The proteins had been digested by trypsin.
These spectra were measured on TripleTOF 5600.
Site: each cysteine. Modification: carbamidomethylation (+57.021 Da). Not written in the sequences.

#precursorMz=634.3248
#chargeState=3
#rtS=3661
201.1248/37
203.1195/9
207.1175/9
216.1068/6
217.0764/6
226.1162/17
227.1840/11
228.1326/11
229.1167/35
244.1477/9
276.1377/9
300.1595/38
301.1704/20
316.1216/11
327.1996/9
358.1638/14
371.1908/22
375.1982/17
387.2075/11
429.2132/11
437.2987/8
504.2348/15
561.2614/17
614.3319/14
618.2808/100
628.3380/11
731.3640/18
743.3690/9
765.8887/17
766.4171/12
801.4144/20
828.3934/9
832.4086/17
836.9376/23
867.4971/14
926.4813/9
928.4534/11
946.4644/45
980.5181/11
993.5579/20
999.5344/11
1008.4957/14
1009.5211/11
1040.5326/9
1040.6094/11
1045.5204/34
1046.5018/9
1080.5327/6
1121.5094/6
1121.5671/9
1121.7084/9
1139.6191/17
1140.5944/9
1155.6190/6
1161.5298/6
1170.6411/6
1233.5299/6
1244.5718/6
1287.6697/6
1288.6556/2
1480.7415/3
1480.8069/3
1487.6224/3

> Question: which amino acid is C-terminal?
Arginine, written R.

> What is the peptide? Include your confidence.
DLAALEDKVNTLGGEAER
Certainty: very high

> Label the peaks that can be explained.
201.1248: a2, 228.1326: internal-LGG, 229.1167: b2, 300.1595: b3, 371.1908: b4, 375.1982: y3, 504.2348: y4, 561.2614: y5, 618.2808: y6, 731.3640: y7, 765.8887: y14²⁺, 801.4144: y15²⁺, 832.4086: y8, 836.9376: y16²⁺, 928.4534: y9-H2O, 946.4644: y9, 1045.5204: y10, 1155.6190: y11-H2O, 1288.6556: y12

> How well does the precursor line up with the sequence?
From the calculated m/z, 634.3252, an error of -0.6 ppm follows.

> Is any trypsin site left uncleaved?
Cleavage was missed after K8, for a total of 1.

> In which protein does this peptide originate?
Spectrin alpha, non-erythrocytic 1 (LOC110523261, A0A8C7WIL5), residues 311 to 328 (shared; other genes: 5).

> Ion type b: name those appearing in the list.
b2, b3 and b4.